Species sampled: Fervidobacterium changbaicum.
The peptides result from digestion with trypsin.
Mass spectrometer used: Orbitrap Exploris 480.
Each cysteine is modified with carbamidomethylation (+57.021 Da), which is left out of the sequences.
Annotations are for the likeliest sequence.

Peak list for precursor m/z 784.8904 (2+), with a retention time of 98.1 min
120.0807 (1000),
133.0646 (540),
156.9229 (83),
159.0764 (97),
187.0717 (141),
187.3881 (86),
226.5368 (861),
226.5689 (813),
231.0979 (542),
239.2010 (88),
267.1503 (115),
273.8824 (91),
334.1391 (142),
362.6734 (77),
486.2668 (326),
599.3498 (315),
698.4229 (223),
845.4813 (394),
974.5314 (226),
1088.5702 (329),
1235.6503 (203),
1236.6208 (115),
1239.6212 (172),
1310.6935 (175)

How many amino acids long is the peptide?
Its length is 13 residues.

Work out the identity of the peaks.
ion	m/z
imm. F	120.0807
y2	231.0979
y7	845.4813
y9	1088.5702
y4	486.2668
y5	599.3498
y8	974.5314
y6	698.4229
y10	1235.6503
b10	1239.6212
b3	334.1391
b2	187.0717
a2	159.0764

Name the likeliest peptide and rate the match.
GEFFNEFVIRVPD
Confidence: 99%

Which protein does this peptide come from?
Probable glycine dehydrogenase (decarboxylating) subunit 1 (gcvPA, A0ABX5QQR5), residues 376 to 388.

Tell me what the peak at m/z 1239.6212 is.
The signal at m/z 1239.6212 corresponds to b10, namely the first 10 residues (GEFFNEFVIR), charge 1+.